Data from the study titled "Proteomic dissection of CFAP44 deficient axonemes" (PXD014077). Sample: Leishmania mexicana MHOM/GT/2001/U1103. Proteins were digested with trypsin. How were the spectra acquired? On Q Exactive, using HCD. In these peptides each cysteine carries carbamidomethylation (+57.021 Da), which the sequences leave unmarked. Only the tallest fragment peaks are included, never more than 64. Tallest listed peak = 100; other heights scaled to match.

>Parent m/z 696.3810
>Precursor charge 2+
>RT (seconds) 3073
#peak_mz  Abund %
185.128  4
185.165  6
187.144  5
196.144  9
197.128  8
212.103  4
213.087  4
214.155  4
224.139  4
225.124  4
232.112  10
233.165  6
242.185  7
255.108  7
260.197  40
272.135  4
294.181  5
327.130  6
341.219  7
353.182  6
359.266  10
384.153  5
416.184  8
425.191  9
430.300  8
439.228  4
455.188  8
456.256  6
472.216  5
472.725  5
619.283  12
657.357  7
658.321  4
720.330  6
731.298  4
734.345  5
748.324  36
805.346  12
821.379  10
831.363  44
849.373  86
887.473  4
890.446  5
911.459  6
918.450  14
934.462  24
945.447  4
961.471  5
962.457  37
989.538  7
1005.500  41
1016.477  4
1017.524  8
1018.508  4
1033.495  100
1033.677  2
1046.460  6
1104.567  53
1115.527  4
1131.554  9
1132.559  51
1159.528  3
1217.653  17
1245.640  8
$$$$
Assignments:
260.197,y2
359.266,y3
430.300,y4
272.135,b2
472.216,b4
619.283,b5
748.324,b6
849.373,b7
425.191,b7²⁺
962.457,b8
1033.495,b9
1132.559,b10
1245.640,b11
242.185,y2-H2O
255.108,b2-NH3
384.153,b3-NH3
455.188,b4-NH3
731.298,b6-NH3
831.363,b7-H2O
416.184,b7-H2O²⁺
472.725,b8-H2O²⁺
1016.477,b9-NH3
1115.527,b10-NH3
720.330,a6
821.379,a7
934.462,a8
1005.500,a9
1104.567,a10
1217.653,a11
185.128,int(IA)
Potential peptides:
  DREAFETIAVLK, very high, 99%
Modifications: none; Calculated mass: 1390.7456 Da; Share of listed intensity explained: 77%; Bonds covered: 9 of 11; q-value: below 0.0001; Protein match: Uncharacterized protein (LMXM_36_5340, E9ATW8); Residues: 432-443; Order not fixed by the main ion series: D1-R2, E3-A4